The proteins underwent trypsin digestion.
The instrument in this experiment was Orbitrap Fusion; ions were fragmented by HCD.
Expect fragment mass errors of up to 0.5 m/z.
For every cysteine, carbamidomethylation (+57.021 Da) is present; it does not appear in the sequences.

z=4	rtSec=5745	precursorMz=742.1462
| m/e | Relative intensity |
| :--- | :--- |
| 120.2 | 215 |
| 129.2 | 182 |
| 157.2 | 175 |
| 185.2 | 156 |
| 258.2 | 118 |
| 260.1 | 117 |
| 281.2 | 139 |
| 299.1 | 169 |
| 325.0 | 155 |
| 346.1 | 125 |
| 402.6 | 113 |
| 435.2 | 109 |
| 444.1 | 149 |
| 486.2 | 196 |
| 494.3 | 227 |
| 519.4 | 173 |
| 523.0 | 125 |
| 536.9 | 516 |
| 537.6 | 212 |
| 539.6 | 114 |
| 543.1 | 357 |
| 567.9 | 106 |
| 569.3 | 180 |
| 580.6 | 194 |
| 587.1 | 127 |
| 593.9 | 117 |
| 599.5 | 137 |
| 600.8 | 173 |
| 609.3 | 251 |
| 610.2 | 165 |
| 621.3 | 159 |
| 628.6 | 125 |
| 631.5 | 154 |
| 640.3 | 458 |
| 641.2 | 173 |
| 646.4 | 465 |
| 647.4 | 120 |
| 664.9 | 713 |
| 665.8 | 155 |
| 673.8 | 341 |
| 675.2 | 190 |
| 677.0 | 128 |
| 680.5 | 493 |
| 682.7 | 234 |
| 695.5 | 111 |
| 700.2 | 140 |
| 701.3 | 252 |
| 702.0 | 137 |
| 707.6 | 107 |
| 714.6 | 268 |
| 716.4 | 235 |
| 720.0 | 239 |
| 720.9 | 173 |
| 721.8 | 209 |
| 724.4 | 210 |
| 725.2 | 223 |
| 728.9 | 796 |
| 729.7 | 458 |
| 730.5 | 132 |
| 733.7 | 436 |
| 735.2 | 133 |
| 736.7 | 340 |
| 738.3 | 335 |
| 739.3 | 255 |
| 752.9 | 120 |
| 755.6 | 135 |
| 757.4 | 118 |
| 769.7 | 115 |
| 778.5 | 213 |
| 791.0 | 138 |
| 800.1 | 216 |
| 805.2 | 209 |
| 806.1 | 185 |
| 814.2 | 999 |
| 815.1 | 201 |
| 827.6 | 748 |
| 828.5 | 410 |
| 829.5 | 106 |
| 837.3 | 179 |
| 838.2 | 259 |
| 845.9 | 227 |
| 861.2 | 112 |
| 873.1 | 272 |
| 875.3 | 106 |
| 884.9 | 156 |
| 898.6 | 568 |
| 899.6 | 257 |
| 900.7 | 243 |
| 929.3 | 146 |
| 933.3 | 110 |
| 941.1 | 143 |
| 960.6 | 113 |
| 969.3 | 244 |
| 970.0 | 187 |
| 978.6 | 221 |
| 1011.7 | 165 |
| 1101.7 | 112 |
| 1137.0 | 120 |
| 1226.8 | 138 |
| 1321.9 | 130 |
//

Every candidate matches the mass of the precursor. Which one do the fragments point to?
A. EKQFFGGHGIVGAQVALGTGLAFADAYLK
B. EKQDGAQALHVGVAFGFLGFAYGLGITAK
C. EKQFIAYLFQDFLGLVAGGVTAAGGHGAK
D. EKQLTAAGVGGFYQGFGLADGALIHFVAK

(A)

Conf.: confident
Peak annotations: 494.3 = y4, 827.6 = y7, 898.6 = y8, 1011.7 = y9, 1226.8 = y12, 755.6 = y15^2+, 933.3 = y19^2+, 1101.7 = b10, 664.9 = b13^2+, 728.9 = b14^2+, 778.5 = b15^2+, 814.2 = b16^2+, 543.1 = b16^3+, 769.7 = b15-H2O^2+, 969.3 = b20-H2O^2+, 960.6 = a9, 680.5 = y6 or b5, 120.2 = imm(F), 828.5 = y7 isotope, 899.6 = y8 isotope